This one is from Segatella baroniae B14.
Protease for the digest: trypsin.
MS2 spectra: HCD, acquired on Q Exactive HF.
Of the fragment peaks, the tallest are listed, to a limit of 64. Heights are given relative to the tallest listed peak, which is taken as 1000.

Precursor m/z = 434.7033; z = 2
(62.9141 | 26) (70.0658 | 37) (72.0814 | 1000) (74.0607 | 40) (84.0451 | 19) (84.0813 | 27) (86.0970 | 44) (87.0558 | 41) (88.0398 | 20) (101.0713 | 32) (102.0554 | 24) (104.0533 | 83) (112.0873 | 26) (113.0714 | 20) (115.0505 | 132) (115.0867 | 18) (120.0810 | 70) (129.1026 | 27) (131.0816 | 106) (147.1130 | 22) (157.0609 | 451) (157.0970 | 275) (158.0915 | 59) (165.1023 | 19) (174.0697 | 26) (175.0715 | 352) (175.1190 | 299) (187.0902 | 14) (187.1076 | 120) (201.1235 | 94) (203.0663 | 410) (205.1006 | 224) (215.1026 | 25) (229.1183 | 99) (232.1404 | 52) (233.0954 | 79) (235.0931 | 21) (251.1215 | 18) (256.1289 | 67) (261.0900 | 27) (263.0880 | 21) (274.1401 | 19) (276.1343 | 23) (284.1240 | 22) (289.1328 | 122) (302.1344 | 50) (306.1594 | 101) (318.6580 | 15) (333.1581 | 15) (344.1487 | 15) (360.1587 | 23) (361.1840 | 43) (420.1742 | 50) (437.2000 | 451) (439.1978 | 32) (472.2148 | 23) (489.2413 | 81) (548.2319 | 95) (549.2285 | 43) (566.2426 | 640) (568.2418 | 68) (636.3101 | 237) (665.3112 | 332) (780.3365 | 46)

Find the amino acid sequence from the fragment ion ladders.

Taking the precursor at m/z 434.7033 with its charge of 2+, we get a neutral mass of 867.392 Da.

Beginning at water plus a proton (19.018), read the y ions from the C-terminus:
y1 175.1190: +156.1012 = R
y2 232.1404: +57.0214 = G
y3 361.1840: +129.0436 = E
y4 489.2413: +128.0573 = Q
y5 636.3101: +147.0688 = F
Going from the last y ion to the whole peptide (MH+): 232.09 = possibly M + T

From these steps alone: [gap 232.09]FQEGR.

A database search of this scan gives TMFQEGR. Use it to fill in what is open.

232.09: TM, 232.088 by calculation
Peptide mass: 867.391 Da (calculated).

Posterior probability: 99%
Ions assigned:
175.12 y1
636.31 y5
205.10 a2
104.05 M immonium
489.24 y4
233.10 b2
120.08 F immonium
158.09 y1-NH3
232.14 y2
361.18 y3
74.06 a1
101.07 Q immonium
112.09 R-NH3 immonium
102.06 E immonium
472.21 y4-NH3
84.05 E-H2O immonium
318.66 y5^2
Probable co-eluting peptide: SDVEMMR (2+, m/z 434.19): b2 203.07, b3 302.13, y2 306.16, y3 437.20, y4 566.24, y5 665.31, y6 780.34